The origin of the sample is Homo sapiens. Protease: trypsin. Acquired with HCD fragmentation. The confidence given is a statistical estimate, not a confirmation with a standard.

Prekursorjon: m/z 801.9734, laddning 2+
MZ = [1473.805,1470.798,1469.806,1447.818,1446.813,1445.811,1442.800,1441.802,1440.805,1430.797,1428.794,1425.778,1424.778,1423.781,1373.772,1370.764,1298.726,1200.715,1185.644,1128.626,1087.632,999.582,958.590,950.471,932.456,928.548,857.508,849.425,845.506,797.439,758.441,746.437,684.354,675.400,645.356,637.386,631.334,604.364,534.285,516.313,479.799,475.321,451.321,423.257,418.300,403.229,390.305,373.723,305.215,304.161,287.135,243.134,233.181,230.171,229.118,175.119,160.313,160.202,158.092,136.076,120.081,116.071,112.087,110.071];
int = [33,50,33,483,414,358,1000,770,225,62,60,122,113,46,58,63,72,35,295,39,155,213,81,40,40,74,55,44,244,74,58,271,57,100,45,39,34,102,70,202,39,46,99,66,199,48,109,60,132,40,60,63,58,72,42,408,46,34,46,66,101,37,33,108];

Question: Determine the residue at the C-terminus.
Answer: It is arginine (R).

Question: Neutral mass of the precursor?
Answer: 1601.932 Da, the result of (m/z minus 1.00728) times 2.

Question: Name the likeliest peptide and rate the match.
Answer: (+304.21)-LGEAAVLEIVER
How sure: 0.99

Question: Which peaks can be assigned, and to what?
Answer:
  112.09 imm(R-NH3)
  158.09 y1-NH3
  175.12 y1
  287.14 y2-NH3
  304.16 y2
  305.22 intact tag
  390.31 a1
  403.23 y3
  418.30 b1
  475.32 b2
  516.31 y4
  604.36 b3
  645.36 y5
  675.40 b4
  746.44 b5
  758.44 y6
  845.51 b6
  857.51 y7
  928.55 y8
  958.59 b7
  999.58 y9
  1087.63 b8
  1128.63 y10
  1185.64 y11
  1200.72 b9

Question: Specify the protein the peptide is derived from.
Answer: Acid sphingomyelinase-like phosphodiesterase 3b (SMPDL3B, Q92485), residues 103 to 114.